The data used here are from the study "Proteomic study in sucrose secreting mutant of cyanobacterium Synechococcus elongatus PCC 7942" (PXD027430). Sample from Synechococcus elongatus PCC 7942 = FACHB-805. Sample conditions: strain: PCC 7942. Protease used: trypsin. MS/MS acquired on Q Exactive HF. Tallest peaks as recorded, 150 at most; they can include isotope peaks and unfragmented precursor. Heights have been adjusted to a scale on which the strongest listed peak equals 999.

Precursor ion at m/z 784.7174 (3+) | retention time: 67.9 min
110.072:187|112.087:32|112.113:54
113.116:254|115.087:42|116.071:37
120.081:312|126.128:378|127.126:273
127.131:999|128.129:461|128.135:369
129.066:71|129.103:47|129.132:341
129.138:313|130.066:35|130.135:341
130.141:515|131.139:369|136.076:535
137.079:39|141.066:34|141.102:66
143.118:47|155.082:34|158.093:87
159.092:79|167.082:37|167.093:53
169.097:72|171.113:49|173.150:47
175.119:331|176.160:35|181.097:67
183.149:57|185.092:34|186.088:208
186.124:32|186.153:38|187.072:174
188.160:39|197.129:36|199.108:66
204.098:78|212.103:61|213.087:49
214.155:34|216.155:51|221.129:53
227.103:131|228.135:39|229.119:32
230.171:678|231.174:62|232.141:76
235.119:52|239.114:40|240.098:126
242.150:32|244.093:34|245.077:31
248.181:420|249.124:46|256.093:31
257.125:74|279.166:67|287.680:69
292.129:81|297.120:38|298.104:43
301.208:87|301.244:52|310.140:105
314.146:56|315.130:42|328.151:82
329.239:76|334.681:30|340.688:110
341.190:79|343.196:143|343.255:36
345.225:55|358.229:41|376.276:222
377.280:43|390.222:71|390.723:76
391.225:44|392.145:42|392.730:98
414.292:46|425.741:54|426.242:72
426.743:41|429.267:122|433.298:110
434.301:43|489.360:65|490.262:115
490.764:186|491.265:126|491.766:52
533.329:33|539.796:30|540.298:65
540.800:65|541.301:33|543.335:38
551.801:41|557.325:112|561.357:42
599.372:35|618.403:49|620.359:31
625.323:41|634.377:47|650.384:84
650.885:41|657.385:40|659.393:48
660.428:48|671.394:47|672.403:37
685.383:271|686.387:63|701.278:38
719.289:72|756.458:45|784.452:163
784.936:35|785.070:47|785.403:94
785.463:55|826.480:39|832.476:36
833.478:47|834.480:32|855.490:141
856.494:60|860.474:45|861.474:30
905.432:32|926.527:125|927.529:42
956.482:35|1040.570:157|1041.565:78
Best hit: [TMT6plex]-AQQQVAANPETFEDVYQQG, very likely
PTMs: a TMT 6/10/11-plex tag on the N-terminus
Share of listed intensity explained: 53%
Bonds covered: 8 of 18
Protein match: DUF3318 domain-containing protein (Synpcc7942_0710, Q31QC7)
Measured neutral mass: 2351.130 Da
Order taken from the database: V5-A6, P9-Q17, Q18-G19
Peak annotations:
204.10	y2
301.21	b1
429.27	b2
557.33	b3
685.38	b4
855.49	b6
926.53	b7
1040.57	b8
186.09	y2-H2O
187.07	y2-NH3
314.15	y3-H2O
315.13	y3-NH3
540.30	b3-NH3
657.39	a4
242.15	internal-VAA
257.13	internal-AAN
310.14	internal-PET-H2O
328.15	internal-PET
392.15	internal-FED
719.29	internal-PETFED
120.08	imm(F)
136.08	imm(Y)
230.17	whole tag
126.13	reporter
127.13	reporter
127.13	reporter
128.13	reporter
128.14	reporter
129.13	reporter
129.14	reporter
130.14	reporter
130.14	reporter
131.14	reporter
137.08	imm(Y) 13C
231.17	whole tag 13C
541.30	b3-NH3 13C
686.39	b4 13C
856.49	b6 13C
927.53	b7 13C
1041.57	b8 13C